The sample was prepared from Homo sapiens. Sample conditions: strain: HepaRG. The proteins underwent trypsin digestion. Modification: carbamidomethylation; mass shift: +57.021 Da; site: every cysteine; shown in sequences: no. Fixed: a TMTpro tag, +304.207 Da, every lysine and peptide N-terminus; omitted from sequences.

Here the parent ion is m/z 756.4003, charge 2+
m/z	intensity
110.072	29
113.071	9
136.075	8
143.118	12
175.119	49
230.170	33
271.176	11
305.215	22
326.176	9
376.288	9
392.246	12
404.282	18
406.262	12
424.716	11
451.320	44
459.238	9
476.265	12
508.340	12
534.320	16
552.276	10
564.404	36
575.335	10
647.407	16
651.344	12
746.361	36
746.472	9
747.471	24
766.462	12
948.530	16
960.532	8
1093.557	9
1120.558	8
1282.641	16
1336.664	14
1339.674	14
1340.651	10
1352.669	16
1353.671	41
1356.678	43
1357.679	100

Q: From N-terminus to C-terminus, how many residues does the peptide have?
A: Residue count: 11.

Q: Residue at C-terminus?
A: R (arginine).

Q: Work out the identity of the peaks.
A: y1+ = 175.119 | y2-NH3+ = 271.176 | cleaved tag = 305.215 | b1+ = 392.246 | y4-NH3+ = 459.238 | y4+ = 476.265 | b2+ = 552.276 | y5+ = 575.335 | b3+ = 651.344 | y9+ = 960.532 | b8+ = 1093.557 | y10+ = 1120.558

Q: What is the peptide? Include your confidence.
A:
  SCVQSAVGMLR (confidence 99%)

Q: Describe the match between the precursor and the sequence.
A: Calculation gives m/z 756.4033, hence an error of -4.0 ppm.

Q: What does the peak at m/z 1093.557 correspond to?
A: Assignment for m/z 1093.557: b8+, i.e. the first 8 residues (SCVQSAVG), charge 1+.

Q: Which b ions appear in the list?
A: b1, b2, b3 and b8.